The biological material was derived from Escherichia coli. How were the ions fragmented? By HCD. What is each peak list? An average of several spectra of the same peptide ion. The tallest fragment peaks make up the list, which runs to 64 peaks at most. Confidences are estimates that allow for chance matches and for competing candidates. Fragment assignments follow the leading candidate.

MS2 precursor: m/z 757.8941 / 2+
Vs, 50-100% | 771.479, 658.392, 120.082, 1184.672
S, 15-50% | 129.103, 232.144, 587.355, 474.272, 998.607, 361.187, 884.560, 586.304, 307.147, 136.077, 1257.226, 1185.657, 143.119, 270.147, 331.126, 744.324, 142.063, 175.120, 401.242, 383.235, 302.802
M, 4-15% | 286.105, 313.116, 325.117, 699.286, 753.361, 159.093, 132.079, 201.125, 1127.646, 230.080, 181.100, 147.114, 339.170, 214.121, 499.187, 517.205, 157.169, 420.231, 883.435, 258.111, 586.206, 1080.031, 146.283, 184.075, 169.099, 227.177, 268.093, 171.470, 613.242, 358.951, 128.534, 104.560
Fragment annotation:
- y7, 771.48
- y6, 658.39
- y11, 1184.67
- y2, 232.14
- y5, 587.36
- y4, 474.27
- y9, 998.61
- y3, 361.19
- y8, 884.56
- y11+i, 1185.66
- b3, 331.13
- b7, 744.32
- y1, 175.12
- b3-18, 313.12
- y10, 1127.65
- b2, 230.08
- b5-18, 499.19
- internal LL, 227.18
Top hit: (+58.01)-GNTGENLLALLEGR [very high]
PTMs: carboxymethylation on the N-terminus
Theoretical neutral mass: 1513.7736 Da
Matched intensity: 49%
Backbone bonds with an ion: 12 of 13
From protein: Small ribosomal subunit protein uS4 (rpsD, P0A7V8)
Location: 84-97
Residues the ladder does not order: G1-N2